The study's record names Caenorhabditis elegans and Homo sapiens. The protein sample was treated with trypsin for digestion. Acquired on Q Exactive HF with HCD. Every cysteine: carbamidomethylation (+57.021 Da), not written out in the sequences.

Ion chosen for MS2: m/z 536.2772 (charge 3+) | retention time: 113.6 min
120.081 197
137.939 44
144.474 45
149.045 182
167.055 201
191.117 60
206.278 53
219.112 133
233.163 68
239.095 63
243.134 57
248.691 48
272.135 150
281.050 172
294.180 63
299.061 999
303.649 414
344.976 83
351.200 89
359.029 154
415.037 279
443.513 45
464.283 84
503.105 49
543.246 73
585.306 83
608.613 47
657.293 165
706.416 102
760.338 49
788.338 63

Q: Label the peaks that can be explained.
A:
y2 294.180
y3 351.200
y4 464.283
y6 706.416
b2 272.135
b5 543.246
b6 657.293
b7 788.338
a7 760.338
imm(F) 120.081

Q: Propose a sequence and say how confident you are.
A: RN(+0.98)AAENMLEILGFK - very likely

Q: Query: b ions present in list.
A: b2, b5, b6 and b7.